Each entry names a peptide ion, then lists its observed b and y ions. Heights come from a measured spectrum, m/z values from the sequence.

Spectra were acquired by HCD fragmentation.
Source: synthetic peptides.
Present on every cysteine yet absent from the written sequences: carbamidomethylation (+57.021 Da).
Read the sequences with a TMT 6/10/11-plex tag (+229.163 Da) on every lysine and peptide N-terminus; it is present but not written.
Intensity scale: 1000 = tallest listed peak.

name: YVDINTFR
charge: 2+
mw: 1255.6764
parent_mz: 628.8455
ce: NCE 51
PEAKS
175.119(500) [y1] 322.187(90) [y2] 393.234(440) [b1] 423.235(30) [y3] 492.302(180) [b2] 537.278(30) [y4] 607.329(1000) [b3] 650.362(110) [y5]
720.413(60) [b4] 834.456(30) [b5]

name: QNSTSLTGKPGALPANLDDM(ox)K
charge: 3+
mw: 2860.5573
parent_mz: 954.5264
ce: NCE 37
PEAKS
358.229(374) [b1] 376.276(349) [y1] 472.272(193) [b2] 523.311(205) [y2] 559.304(157) [b3] 574.795(36) [y8++] 638.338(120) [y3] 660.351(169) [b4]
688.401(1000) [b9++] 736.927(36) [b10++] 743.892(12) [y12++] 747.383(253) [b5] 765.438(301) [b11++] 800.957(819) [b12++] 857.499(639) [b13++] 860.468(205) [b6]
866.449(36) [y5] 906.025(12) [b14++] 922.521(72) [y13++] 941.544(84) [b15++] 951.032(12) [y14++] 961.515(193) [b7] 980.492(48) [y6] 998.565(133) [b16++]
1018.537(181) [b8] 1051.529(24) [y7] 1055.107(36) [b17++] 1101.614(12) [y17++] 1112.620(108) [b18++] 1148.582(181) [y8] 1170.134(120) [b19++] 1243.652(36) [b20++]
1252.675(24) [y20++] 1261.666(24) [y9] 1332.703(12) [y10] 1375.795(169) [b9] 1389.724(12) [y11] 1486.777(60) [y12] 1529.869(36) [b11] 1600.906(48) [b12]
1713.990(36) [b13]

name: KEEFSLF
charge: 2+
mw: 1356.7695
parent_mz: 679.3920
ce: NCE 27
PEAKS
166.086(40) [y1] 279.170(50) [y2] 496.794(190) [b4++] 540.310(650) [b5++] 587.428(20) [b1] 596.853(1000) [b6++] 716.471(10) [b2] 845.513(10) [b3]
992.582(10) [b4] 1079.614(20) [b5]

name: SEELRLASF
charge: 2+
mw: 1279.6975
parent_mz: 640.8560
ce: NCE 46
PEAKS
166.086(230) [y1] 253.118(120) [y2] 317.202(130) [b1] 422.740(140) [b5++] 446.245(380) [b2] 514.801(40) [b7++] 558.317(30) [b8++] 575.287(1000) [b3]
593.341(50) [y5] 688.371(320) [b4] 706.425(220) [y6] 835.467(70) [y7] 964.510(40) [y8]

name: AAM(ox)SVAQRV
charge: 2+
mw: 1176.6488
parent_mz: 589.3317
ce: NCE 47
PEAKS
118.086(71) [y1] 274.187(157) [y2] 301.207(1000) [b1] 330.195(57) [y6++] 372.244(657) [b2] 402.246(71) [y3] 439.232(143) [y8++] 473.283(357) [y4]
519.280(186) [b3] 572.352(671) [y5] 606.312(214) [b4] 659.383(457) [y6] 705.380(86) [b5]

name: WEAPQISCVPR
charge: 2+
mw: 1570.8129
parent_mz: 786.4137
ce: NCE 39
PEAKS
175.119(190) [y1] 272.172(460) [y2] 371.240(130) [y3] 416.250(470) [b1] 531.271(70) [y4] 545.292(1000) [b2] 616.329(910) [b3] 618.303(150) [y5]
713.382(40) [b4] 731.387(110) [y6] 841.441(570) [b5] 859.445(40) [y7] 954.525(100) [b6] 956.498(530) [y8] 1027.535(410) [y9] 1041.557(70) [b7]
1156.578(230) [y10] 1201.587(60) [b8] 1300.656(20) [b9]

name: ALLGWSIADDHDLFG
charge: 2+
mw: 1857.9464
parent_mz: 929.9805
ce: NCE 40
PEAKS
223.108(80) [y2] 301.207(850) [b1] 414.291(1000) [b2] 527.375(670) [b3] 584.397(820) [b4] 704.875(60) [b11++] 762.388(230) [b12++] 770.476(480) [b5]
857.508(800) [b6] 970.592(150) [b7] 1041.629(110) [b8] 1156.656(130) [b9] 1271.683(320) [b10]

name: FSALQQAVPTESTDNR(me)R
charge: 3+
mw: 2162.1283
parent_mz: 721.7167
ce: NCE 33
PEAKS
173.121(20) [y2++] 175.119(150) [y1] 230.143(1000) [y3++] 287.656(40) [y4++] 338.180(20) [y5++] 377.239(100) [b1] 381.696(240) [y6++] 446.218(20) [y7++]
459.279(80) [y3] 464.271(60) [b2] 535.308(330) [b3] 545.268(740) [y9++] 574.306(10) [y4] 594.802(90) [y10++] 630.321(50) [y11++] 648.392(430) [b4]
694.350(50) [y12++] 758.379(30) [y13++] 762.385(30) [y6] 776.450(320) [b5] 814.921(40) [y14++] 850.440(30) [y15++] 893.956(100) [y16++] 904.509(100) [b6]
975.546(260) [b7] 992.476(30) [y8] 995.016(50) [b16++] 1074.615(210) [b8] 1089.528(240) [y9] 1401.758(20) [b11] 1704.864(50) [b14]

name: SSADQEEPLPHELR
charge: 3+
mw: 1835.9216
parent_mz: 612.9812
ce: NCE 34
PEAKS
175.119(80) [y1] 277.656(80) [y4++] 288.203(150) [y2] 317.202(30) [b1] 326.182(490) [y5++] 382.724(20) [y6++] 404.234(50) [b2] 417.246(90) [y3]
431.251(120) [y7++] 475.271(280) [b3] 554.305(110) [y4] 590.298(650) [b4] 651.357(1000) [y5] 710.849(10) [b11++] 717.355(20) [y12++] 718.357(440) [b5]
764.441(110) [y6] 775.370(10) [b12++] 847.399(360) [b6] 861.494(750) [y7] 976.442(320) [b7] 990.537(60) [y8] 1073.495(10) [b8] 1119.579(20) [y9]
1186.579(30) [b9]

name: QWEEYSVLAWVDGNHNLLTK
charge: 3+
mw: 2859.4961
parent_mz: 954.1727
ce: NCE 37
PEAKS
358.229(510) [b1] 376.276(670) [y1] 477.323(1000) [y2] 477.800(300) [y6++] 544.308(190) [b2] 563.333(100) [y8++] 590.407(820) [y3] 620.846(160) [y9++]
670.380(70) [y10++] 673.351(410) [b3] 703.492(620) [y4] 763.420(120) [y11++] 798.938(70) [y12++] 802.393(580) [b4] 817.534(710) [y5] 965.457(400) [b5]
1022.492(50) [b15++] 1052.489(610) [b6] 1079.513(110) [b16++] 1125.658(150) [y8] 1151.557(410) [b7] 1240.685(150) [y9] 1264.641(340) [b8] 1335.678(400) [b9]
1339.753(60) [y10]

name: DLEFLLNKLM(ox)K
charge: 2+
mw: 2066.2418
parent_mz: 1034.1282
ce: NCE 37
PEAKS
345.197(708) [b1] 376.276(549) [y1] 458.281(366) [b2] 523.311(134) [y2] 554.352(49) [y5++] 587.324(1000) [b3] 610.894(37) [y6++] 636.395(134) [y3]
667.436(49) [y7++] 716.434(268) [b8++] 734.392(780) [b4] 740.970(85) [y8++] 772.976(256) [b9++] 805.491(24) [y9++] 846.494(98) [b10++] 847.476(829) [b5]
862.033(232) [y10++] 960.560(500) [b6] 1074.603(256) [b7] 1107.696(183) [y5] 1220.780(159) [y6] 1333.864(85) [y7] 1431.861(293) [b8] 1480.933(85) [y8]
1544.945(195) [b9] 1609.975(37) [y9] 1691.981(37) [b10] 1723.059(24) [y10]

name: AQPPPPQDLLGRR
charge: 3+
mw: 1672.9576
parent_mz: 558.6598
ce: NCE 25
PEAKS
175.119(200) [y1] 301.207(120) [b1] 307.708(1000) [y5++] 388.242(80) [y3] 429.266(720) [b2] 526.319(120) [b3] 574.830(80) [y10++] 623.371(440) [b4]
687.386(80) [y12++] 729.437(40) [y6] 750.430(280) [b12++] 954.548(120) [y8] 1051.601(40) [y9] 1060.562(320) [b8]

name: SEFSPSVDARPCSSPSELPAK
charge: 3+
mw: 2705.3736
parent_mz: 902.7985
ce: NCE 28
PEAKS
446.245(48) [b2] 544.366(95) [y3] 653.335(95) [b10++] 680.345(48) [b4] 814.935(1000) [y13++] 1014.025(48) [y17++] 1025.473(95) [b17++] 1078.525(333) [b8]
1082.015(48) [b18++]

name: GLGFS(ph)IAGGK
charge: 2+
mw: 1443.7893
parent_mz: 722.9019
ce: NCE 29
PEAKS
287.192(390) [b1] 376.276(370) [y1] 400.276(640) [b2] 433.297(310) [y2] 457.297(350) [b3] 490.319(800) [y3] 561.356(1000) [y4] 604.366(490) [b4]
771.364(50) [b5] 841.438(90) [y6] 955.485(180) [b7] 1045.528(110) [y8] 1069.528(40) [b9] 1158.612(50) [y9]